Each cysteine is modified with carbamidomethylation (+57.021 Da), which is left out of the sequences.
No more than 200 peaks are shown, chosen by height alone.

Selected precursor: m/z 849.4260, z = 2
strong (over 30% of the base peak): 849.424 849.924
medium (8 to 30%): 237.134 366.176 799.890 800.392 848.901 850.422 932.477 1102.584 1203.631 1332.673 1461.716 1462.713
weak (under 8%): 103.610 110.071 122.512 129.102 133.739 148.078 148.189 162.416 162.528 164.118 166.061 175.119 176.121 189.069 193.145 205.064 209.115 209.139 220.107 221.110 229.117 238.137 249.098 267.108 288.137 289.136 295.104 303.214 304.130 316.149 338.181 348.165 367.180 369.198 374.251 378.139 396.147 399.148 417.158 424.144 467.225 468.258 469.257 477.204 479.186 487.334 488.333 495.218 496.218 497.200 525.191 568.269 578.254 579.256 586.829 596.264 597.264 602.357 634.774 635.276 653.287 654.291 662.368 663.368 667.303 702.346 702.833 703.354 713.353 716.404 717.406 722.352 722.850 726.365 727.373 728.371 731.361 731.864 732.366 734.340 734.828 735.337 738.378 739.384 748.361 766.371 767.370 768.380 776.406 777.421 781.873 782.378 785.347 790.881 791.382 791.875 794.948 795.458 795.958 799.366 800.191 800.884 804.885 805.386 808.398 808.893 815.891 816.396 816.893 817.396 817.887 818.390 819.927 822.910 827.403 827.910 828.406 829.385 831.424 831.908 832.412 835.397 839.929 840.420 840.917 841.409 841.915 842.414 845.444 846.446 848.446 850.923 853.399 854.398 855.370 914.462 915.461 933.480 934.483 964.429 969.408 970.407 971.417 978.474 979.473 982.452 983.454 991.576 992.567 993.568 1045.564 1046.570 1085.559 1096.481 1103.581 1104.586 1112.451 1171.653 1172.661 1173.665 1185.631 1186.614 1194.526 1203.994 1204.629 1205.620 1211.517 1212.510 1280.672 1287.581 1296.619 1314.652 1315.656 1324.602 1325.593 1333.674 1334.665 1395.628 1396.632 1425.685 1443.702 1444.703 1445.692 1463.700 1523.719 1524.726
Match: VHEETGISENDIAKR
How sure: 99%
Alternative assignments: none
PTMs: none
Theoretical neutral mass: 1696.8380 Da
Precursor mass error: -0.3 ppm
Matched intensity: 84%
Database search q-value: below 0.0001
Observed mass: 1696.837 Da
Matched peaks: y1 = 175.119; y2 = 303.214; y3 = 374.251; y4 = 487.334; y5 = 602.357; y6 = 716.404; y7 = 845.444; y8 = 932.477; y9 = 1045.564; y10 = 1102.584; y11 = 1203.631; y12 = 1332.673; y13 = 1461.716; y13²⁺ = 731.361; y14²⁺ = 799.890; b2 = 237.134; b3 = 366.176; b4 = 495.218; b5 = 596.264; b6 = 653.287; b7 = 766.371; b8 = 853.399; b9 = 982.452; b10 = 1096.481; b11 = 1211.517; b12 = 1324.602; b13 = 1395.628; b14 = 1523.719; y8-H2O = 914.462; y10-NH3 = 1085.559; y11-NH3 = 1186.614; y12-H2O = 1314.652; y12-NH3 = 1315.656; y13-H2O = 1443.702; y13-H2O²⁺ = 722.352; y14-H2O²⁺ = 790.881; b3-H2O = 348.165; b4-H2O = 477.204; b5-H2O = 578.254; b6-H2O = 635.276; b7-H2O = 748.361; b8-H2O = 835.397; b9-H2O = 964.429; a2 = 209.139; a3 = 338.181; a4 = 467.225; a5 = 568.269; a7 = 738.378; parent-H2O²⁺ = 840.420; parent²⁺ = 849.424; internal HE-H2O = 249.098; internal HE = 267.108; internal EETG = 417.158; internal HEET = 497.200; imm H = 110.071; y1 M+1 = 176.121; b2 M+1 = 238.137; b3 M+1 = 367.180; y4 M+1 = 488.333; b4 M+1 = 496.218; b5-H2O M+1 = 579.256; b5 M+1 = 597.264; b6 M+1 = 654.291; y6 M+1 = 717.406; y13-H2O²⁺ M+1 = 722.850; y13²⁺ M+1 = 731.864; y13²⁺ M+2 = 732.366; a7 M+1 = 739.384; b7 M+1 = 767.370; b7 M+2 = 768.380; y14-H2O²⁺ M+1 = 791.382; y14²⁺ M+1 = 800.392; parent-H2O²⁺ M+1 = 840.917; y7 M+1 = 846.446; parent²⁺ M+1 = 849.924; parent²⁺ M+2 = 850.422; parent²⁺ M+3 = 850.923; b8 M+1 = 854.398; y8-H2O M+1 = 915.461; y8 M+1 = 933.480; y8 M+2 = 934.483; b9 M+1 = 983.454; y9 M+1 = 1046.570; y10 M+1 = 1103.581; y10 M+2 = 1104.586; y11 M+1 = 1204.629; b11 M+1 = 1212.510; y12 M+1 = 1333.674; b13 M+1 = 1396.632; y13-H2O M+1 = 1444.703; y13 M+1 = 1462.713; b14 M+1 = 1524.726
Apparently also in the isolation window: VESLCEHNPM(+15.99)LGHR/2 at m/z 847.89, with b2 = 229.117; b3 = 316.149; y3 = 369.198; y6 = 726.365; b7 = 855.370; b8 = 969.408

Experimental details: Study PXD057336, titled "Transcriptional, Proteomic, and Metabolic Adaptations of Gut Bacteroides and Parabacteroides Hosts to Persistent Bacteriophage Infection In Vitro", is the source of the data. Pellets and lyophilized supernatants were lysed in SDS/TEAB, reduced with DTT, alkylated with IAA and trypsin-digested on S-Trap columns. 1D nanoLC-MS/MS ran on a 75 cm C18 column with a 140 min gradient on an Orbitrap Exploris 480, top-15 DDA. Enzyme: trypsin. Instrument = Orbitrap Exploris 480; fragmentation = HCD.